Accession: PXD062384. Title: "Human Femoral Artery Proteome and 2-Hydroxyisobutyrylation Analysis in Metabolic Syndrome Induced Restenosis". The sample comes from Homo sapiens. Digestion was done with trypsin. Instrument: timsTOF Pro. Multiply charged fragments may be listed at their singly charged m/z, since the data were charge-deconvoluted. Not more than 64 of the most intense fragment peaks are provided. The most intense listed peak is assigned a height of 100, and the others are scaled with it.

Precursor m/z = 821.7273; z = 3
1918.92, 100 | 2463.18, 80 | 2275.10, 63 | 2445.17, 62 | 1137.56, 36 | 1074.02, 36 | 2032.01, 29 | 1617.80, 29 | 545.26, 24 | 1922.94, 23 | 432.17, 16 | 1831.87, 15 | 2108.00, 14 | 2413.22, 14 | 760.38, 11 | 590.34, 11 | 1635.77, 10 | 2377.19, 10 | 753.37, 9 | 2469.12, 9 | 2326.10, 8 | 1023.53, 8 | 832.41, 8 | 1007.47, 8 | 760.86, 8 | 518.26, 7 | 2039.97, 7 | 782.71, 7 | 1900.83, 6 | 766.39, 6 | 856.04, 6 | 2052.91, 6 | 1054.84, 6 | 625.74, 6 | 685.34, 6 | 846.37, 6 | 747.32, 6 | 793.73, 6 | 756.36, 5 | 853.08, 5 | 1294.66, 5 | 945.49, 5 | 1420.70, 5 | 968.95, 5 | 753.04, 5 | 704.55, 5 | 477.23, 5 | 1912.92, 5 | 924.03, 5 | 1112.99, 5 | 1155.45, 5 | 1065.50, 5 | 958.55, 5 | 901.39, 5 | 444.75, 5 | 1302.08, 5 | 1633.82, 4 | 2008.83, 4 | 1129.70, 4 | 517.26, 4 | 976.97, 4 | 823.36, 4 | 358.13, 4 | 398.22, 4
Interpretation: STQDLSDVSMDEVGIPLRN[Deamidated]TER (75%)
Observed mass: 2462.160 Da
Fragment assignments:
1918.92, 100 y17 | 2463.18, 80 precursor | 2275.10, 63 y20 | 2445.17, 62 ? | 1137.56, 36 ? | 1074.02, 36 y19^2 | 2032.01, 29 y18 | 1617.80, 29 y14 | 545.26, 24 b5 | 1922.94, 23 ? | 432.17, 16 b4 | 1831.87, 15 ? | 2108.00, 14 ? | 2413.22, 14 ? | 760.38, 11 ? | 590.34, 11 ? | 1635.77, 10 ? | 2377.19, 10 ? | 753.37, 9 ? | 2469.12, 9 ? | 2326.10, 8 ? | 1023.53, 8 ? | 832.41, 8 ? | 1007.47, 8 ? | 760.86, 8 ? | 518.26, 7 ? | 2039.97, 7 ? | 782.71, 7 ? | 1900.83, 6 ? | 766.39, 6 ? | 856.04, 6 ? | 2052.91, 6 ? | 1054.84, 6 ? | 625.74, 6 ? | 685.34, 6 ? | 846.37, 6 ? | 747.32, 6 b7 | 793.73, 6 ? | 756.36, 5 ? | 853.08, 5 ? | 1294.66, 5 ? | 945.49, 5 ? | 1420.70, 5 ? | 968.95, 5 ? | 753.04, 5 ? | 704.55, 5 ? | 477.23, 5 ? | 1912.92, 5 ? | 924.03, 5 ? | 1112.99, 5 ? | 1155.45, 5 ? | 1065.50, 5 y19-NH3^2 | 958.55, 5 ? | 901.39, 5 ? | 444.75, 5 ? | 1302.08, 5 ? | 1633.82, 4 ? | 2008.83, 4 ? | 1129.70, 4 ? | 517.26, 4 a5 | 976.97, 4 ? | 823.36, 4 ? | 358.13, 4 ? | 398.22, 4 ?